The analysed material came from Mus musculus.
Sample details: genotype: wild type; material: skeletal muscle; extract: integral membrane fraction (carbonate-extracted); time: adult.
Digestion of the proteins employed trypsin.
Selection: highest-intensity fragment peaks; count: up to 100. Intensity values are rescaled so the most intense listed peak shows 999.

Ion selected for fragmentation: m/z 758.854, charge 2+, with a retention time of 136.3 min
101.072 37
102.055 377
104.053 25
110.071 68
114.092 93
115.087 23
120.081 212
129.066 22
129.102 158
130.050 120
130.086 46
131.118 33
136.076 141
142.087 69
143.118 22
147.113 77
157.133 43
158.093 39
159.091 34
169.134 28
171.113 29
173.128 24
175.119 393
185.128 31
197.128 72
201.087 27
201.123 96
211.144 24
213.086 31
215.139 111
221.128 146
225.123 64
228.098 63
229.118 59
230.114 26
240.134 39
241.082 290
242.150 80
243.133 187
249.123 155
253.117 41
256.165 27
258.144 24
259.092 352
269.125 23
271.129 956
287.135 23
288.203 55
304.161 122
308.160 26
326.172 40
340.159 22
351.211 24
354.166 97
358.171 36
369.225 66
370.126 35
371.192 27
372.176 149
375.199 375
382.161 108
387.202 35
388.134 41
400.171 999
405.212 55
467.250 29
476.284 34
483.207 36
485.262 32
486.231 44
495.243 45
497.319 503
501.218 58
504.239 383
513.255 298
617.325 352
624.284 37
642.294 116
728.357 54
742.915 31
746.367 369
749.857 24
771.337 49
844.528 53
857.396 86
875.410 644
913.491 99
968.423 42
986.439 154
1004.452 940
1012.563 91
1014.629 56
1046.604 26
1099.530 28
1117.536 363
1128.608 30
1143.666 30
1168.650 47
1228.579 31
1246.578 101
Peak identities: 102.055 (imm(E)) | 114.092 (a1) | 142.087 (b1) | 158.093 (y1-NH3) | 175.119 (y1) | 201.087 (int(EA)) | 241.082 (int(EE-H2O)) | 243.133 (a2) | 253.117 (b2-H2O) | 259.092 (int(EE)) | 271.129 (b2) | 287.135 (y2-NH3) | 304.161 (y2) | 358.171 (y3-NH3) | 370.126 (int(EEE-H2O)) | 372.176 (a3) | 375.199 (y3) | 382.161 (b3-H2O) | 388.134 (int(EEE)) | 400.171 (b3) | 485.262 (a4) | 486.231 (y4-H2O) | 495.243 (b4-H2O) | 501.218 (int(EELE)) | 504.239 (y4) | 513.255 (b4) | 617.325 (y5) | 624.284 (b5-H2O) | 642.294 (b5) | 728.357 (y6-H2O) | 746.367 (y6) | 771.337 (b6) | 857.396 (y7-H2O) | 875.410 (y7) | 986.439 (y8-H2O) | 1004.452 (y8) | 1099.530 (y9-H2O) | 1117.536 (y9) | 1228.579 (y10-H2O) | 1246.578 (y10)
Plausible peptides:
- [Formyl]-IEELEEEIEAER | 0.45
- [Formyl]-IEELEEELEAER | 0.45
The sequence fits with Ile and with Leu.
Precursor neutral mass: 1515.693 Da